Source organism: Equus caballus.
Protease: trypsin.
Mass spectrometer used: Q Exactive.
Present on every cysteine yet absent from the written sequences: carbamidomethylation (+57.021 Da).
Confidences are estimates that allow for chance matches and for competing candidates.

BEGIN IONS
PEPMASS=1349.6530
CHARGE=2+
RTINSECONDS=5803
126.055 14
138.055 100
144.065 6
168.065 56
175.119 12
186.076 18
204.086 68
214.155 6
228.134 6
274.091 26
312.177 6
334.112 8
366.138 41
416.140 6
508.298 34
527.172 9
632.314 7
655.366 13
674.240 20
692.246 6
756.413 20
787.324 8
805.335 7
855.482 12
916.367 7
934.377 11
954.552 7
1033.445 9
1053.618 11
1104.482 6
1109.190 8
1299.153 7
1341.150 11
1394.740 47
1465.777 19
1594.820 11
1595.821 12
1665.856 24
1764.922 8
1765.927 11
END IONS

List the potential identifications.
EGDDQFLEVAEAPEDVVVTFPVHR [99%]

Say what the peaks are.
175.119,y1
312.177,y2
416.140,int GDDQ
508.298,y4
527.172,b5-H2O
655.366,y5
674.240,b6-H2O
692.246,b6
756.413,y6
787.324,b7-H2O
805.335,b7
855.482,y7
916.367,b8-H2O
934.377,b8
954.552,y8
1033.445,b9
1053.618,y9
1104.482,b10
1394.740,y12
1465.777,y13
1594.820,y14
1595.821,y14 M+1
1665.856,y15
1764.922,y16
1765.927,y16 M+1

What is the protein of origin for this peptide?
Alpha-1-B glycoprotein (A1BG, F6VJR6), residues 156 to 179.

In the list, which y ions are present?
y1, y2, y4, y5, y6, y7, y8, y9, y12, y13, y14, y15 and y16.